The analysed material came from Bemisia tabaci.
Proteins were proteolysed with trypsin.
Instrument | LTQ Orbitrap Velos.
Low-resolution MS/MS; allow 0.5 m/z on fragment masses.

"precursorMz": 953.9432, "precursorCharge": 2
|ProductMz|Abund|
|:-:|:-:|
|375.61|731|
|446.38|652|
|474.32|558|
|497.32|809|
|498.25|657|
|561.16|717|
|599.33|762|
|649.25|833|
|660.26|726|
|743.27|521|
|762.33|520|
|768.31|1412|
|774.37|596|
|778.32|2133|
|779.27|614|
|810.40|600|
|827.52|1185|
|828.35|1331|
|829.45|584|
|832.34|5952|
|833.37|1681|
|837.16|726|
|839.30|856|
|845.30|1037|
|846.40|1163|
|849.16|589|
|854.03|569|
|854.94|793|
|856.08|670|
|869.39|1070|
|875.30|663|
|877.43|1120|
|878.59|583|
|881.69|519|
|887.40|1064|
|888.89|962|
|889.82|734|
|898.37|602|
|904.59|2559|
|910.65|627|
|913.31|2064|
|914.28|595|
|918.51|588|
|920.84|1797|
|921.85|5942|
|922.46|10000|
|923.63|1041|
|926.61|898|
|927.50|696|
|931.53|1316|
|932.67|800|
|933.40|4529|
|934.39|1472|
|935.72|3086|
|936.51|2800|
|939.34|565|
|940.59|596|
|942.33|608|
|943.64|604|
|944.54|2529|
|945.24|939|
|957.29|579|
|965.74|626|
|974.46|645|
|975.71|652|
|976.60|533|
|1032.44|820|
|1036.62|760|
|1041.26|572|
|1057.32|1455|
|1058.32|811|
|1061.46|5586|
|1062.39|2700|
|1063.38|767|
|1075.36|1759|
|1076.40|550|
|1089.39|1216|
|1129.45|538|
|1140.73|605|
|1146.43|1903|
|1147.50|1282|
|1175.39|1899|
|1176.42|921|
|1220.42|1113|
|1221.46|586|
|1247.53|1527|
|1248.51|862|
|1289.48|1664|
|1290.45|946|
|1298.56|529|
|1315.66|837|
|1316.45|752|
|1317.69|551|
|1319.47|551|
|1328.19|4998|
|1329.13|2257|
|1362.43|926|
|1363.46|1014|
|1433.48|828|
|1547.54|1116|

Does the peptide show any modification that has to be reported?
Yes, namely oxidation on M13.

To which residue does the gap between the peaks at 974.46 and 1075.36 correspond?
The gap equals 100.90 and corresponds to threonine (T), which has a residue mass of 101.05.

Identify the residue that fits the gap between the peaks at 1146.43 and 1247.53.
The spacing of 101.10 matches threonine (T), whose residue mass is 101.05.

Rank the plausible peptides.
1) VPYNADTGGVTPM(+15.99)NIEGR - 90%

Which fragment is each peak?
b(6) at 660.26, b(7)-H2O at 743.27, y(15)++ at 774.37, y(7) at 832.34, y(7) isotope at 833.37, b(9) at 875.30, y(17)++ at 904.59, y(8) at 933.40, y(8) isotope at 934.39, b(10)-NH3 at 957.29, b(10) at 974.46, y(9) at 1032.44, b(11) at 1075.36, b(11) isotope at 1076.40, y(10) at 1089.39, y(11)-NH3 at 1129.45, y(11) at 1146.43, y(11) isotope at 1147.50, y(12) at 1247.53, y(12) isotope at 1248.51, b(13) at 1319.47, y(13) at 1362.43, b(14) or y(14) at 1433.48, y(15) at 1547.54

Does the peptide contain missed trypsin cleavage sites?
None.

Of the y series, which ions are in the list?
y7, y8, y9, y10, y11, y12, y13, y15 and y17.